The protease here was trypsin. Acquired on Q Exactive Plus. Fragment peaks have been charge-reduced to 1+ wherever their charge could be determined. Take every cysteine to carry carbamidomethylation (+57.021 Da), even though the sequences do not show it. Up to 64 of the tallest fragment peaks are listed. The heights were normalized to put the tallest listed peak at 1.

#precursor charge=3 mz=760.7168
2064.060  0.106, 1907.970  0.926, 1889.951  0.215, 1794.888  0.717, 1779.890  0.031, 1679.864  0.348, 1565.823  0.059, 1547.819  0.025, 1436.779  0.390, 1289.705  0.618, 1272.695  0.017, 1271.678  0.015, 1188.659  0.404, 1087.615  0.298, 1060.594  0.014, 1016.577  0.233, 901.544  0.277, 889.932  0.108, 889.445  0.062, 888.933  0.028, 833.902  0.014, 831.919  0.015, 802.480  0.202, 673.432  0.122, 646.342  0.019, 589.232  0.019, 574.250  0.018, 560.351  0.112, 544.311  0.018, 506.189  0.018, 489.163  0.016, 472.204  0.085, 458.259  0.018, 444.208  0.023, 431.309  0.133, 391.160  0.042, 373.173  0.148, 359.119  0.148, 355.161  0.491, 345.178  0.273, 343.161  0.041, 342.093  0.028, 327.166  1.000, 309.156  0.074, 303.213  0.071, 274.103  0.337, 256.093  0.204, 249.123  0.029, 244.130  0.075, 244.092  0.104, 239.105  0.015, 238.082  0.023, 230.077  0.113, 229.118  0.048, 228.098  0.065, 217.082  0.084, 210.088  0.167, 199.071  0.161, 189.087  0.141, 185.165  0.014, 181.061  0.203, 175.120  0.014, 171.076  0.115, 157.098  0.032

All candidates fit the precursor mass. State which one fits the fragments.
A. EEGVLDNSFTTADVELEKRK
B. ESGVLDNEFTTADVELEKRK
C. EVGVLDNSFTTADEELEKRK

The answer is B. b and y ions matched: 12 for A, 20 for B and 6 for C.

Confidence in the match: almost certain, 99%
Fragment annotation:
157.10 → int GV
189.09 → a2
199.07 → b2-18
217.08 → b2
229.12 → int LD
230.08 → int DN
244.09 → int NE
244.13 → int SGV
249.12 → int FT
256.09 → b3-18
274.10 → b3
303.21 → y2
343.16 → int LDN
345.18 → a4
355.16 → b4-18
359.12 → int DNE
373.17 → b4
391.16 → int NEF
431.31 → y3
472.20 → int LDNE
506.19 → int DNEF
544.31 → y9^2
560.35 → y4
673.43 → y5
802.48 → y6
831.92 → y14-17^2
888.93 → y15-18^2
889.45 → y15-17^2
901.54 → y7
1016.58 → y8
1087.62 → y9
1188.66 → y10
1272.70 → y11-17
1289.71 → y11
1436.78 → y12
1547.82 → y13-18
1565.82 → y13
1679.86 → y14
1794.89 → y15
1889.95 → y16-18
1907.97 → y16
2064.06 → y18